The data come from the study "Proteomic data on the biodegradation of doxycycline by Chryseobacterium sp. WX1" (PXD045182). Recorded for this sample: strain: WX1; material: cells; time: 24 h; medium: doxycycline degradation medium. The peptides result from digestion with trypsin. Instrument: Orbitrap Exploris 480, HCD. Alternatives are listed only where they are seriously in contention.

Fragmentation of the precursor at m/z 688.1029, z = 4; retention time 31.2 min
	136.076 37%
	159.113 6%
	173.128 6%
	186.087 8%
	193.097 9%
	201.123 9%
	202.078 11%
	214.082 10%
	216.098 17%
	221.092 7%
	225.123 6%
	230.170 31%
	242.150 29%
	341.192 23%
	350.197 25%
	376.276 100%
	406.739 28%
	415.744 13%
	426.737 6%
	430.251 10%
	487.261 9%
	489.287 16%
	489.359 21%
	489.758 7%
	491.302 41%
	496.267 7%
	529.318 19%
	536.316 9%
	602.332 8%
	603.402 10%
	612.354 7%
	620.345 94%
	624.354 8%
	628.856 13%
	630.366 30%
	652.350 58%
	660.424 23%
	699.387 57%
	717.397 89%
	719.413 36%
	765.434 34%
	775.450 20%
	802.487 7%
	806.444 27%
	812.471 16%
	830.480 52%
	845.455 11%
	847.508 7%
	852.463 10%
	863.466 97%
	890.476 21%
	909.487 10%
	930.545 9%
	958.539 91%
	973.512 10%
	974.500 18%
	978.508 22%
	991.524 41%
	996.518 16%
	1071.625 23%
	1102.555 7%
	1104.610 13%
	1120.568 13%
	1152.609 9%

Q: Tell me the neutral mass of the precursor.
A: 2748.382 Da, obtained as 4 × (m/z − 1.00728).

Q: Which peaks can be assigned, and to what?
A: 136.076 Y immonium, 230.170 whole tag, 376.276 y1, 487.261 y7-H2O++, 489.287 b3, 489.359 y2, 496.267 y7++, 603.402 y3, 624.354 a4, 652.350 b4, 660.424 y4, 765.434 b5, 775.450 y5, 852.463 b6, 890.476 y6, 909.487 b7, 973.512 y7-H2O, 974.500 y7-NH3, 978.508 b8-H2O, 991.524 y7, 996.518 b8, 1102.555 y8-H2O, 1120.568 y8, 1152.609 b10

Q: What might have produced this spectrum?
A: [TMT6plex]-GTTYLSGSVGYSQVETN[Deamidated]N[Deamidated]GNLK[TMT6plex]
Match confidence: 0.99
Not ruled out: none close

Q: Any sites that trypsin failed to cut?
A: Missed cleavages: none.